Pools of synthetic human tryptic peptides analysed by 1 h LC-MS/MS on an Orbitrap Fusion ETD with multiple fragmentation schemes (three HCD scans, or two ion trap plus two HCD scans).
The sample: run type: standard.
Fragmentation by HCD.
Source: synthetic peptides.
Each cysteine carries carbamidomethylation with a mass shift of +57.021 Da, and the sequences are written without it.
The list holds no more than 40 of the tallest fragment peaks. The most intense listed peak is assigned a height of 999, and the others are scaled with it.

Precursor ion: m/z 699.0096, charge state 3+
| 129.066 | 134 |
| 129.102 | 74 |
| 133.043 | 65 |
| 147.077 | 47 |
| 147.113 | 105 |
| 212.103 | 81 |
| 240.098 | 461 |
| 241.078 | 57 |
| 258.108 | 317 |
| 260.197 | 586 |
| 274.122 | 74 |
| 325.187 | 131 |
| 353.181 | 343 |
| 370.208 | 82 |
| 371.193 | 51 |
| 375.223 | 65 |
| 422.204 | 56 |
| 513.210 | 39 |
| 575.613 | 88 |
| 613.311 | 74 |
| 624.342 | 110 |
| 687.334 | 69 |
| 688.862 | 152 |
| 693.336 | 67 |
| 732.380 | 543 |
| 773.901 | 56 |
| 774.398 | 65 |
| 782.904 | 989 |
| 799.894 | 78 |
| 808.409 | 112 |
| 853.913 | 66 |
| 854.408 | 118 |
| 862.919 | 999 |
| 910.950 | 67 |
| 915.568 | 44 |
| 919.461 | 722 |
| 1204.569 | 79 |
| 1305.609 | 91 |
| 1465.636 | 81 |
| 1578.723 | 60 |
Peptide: EQLCTSENSMTGRILDLK
Confidence: high, 99%
Other possibilities: none close
Modifications: only the fixed ones; Elemental formula: C85H147N25O32S2; Error: -0.7 ppm; Matched intensity: 85%; Cleavages seen: 10 of 17
Assignments:
147.113: y1
260.197: y2
375.223: y3
915.568: y8
624.342: y11++
688.862: y12++
732.380: y13++
782.904: y14++
862.919: y15++
575.613: y15+++
919.461: y16++
613.311: y16+++
258.108: b2
371.193: b3
129.102: y1-H2O
773.901: y14-H2O++
853.913: y15-H2O++
854.408: y15-NH3++
910.950: y16-NH3++
240.098: b2-H2O
353.181: b3-H2O
513.210: b4-H2O
693.336: precursor-NH3+++
274.122: int LC
133.043: imm C(cam)
774.398: y14-H2O++ 13C